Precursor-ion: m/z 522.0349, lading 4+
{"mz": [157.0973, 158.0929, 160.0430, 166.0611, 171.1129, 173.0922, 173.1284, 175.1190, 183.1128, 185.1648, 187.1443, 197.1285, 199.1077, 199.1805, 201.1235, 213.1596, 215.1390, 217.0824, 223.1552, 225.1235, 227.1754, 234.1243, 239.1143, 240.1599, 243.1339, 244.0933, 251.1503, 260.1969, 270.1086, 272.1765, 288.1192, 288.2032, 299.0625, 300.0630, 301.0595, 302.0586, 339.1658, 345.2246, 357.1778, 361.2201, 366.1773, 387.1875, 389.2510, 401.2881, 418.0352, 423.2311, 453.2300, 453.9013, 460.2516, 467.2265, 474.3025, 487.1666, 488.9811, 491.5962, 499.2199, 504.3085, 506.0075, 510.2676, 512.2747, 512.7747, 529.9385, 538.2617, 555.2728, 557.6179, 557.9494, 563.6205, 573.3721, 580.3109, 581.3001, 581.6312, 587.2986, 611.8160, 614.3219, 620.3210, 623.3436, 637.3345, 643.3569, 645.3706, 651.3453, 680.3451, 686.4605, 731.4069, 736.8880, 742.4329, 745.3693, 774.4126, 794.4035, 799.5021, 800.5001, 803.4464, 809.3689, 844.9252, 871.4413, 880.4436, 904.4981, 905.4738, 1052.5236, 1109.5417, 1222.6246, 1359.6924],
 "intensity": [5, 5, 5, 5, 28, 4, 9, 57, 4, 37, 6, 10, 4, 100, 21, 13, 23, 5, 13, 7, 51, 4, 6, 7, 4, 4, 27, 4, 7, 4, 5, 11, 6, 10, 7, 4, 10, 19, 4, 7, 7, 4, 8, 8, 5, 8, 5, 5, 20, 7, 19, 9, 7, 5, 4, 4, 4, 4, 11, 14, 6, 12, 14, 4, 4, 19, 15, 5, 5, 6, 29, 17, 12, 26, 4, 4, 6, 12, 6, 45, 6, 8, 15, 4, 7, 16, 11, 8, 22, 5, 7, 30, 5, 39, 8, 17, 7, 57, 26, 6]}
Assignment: ILVATDIHLGFMEK(cam)DAVR [90%]
Modifications: carbamidomethylation on K14 | Molecular formula: C93H153N25O27S | Precursor mass error: +0.8 ppm | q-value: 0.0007 | Source protein: Double-strand break repair protein MRE11 (MRE11, P49959)
Peak identities: y1 = 175.1190; y3 = 345.2246; y4 = 460.2516; y5 = 645.3706; y6 = 774.4126; y7++ = 453.2300; y8 = 1052.5236; y9 = 1109.5417; y9++ = 555.2728; y10 = 1222.6246; y10++ = 611.8160; y11 = 1359.6924; y11++ = 680.3451; y11+++ = 453.9013; y12++ = 736.8880; y12+++ = 491.5962; y13++ = 794.4035; y13+++ = 529.9385; y14++ = 844.9252; y14+++ = 563.6205; y15++ = 880.4436; y15+++ = 587.2986; y16+++ = 620.3210; b2 = 227.1754; y1-NH3 = 158.0929; y15-H2O++ = 871.4413; a2 = 199.1805; internal VA = 171.1129; internal AT = 173.0922; internal LV-CO = 185.1648; internal LV = 213.1596; internal TD = 217.0824; internal IH-CO = 223.1552; internal IH = 251.1503; internal ATD-H2O = 270.1086; internal ATD = 288.1192; internal DIH = 366.1773; internal VATD = 387.1875; internal TDIH = 467.2265

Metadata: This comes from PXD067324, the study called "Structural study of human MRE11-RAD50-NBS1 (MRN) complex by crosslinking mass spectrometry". Organism(s): Homo sapiens. Recorded for this sample: material: purified recombinant MRN complex with ATM and DNA; strain: Expi293F (expression host); treatment: BS3 crosslinking with 80 bp dsDNA, ATP and ATM; extract: in-gel trypsin digest. The digestion used trypsin. The mass spectrometer used for acquisition was Orbitrap Exploris 480. The software merged each recognised isotope cluster into one peak at charge 1.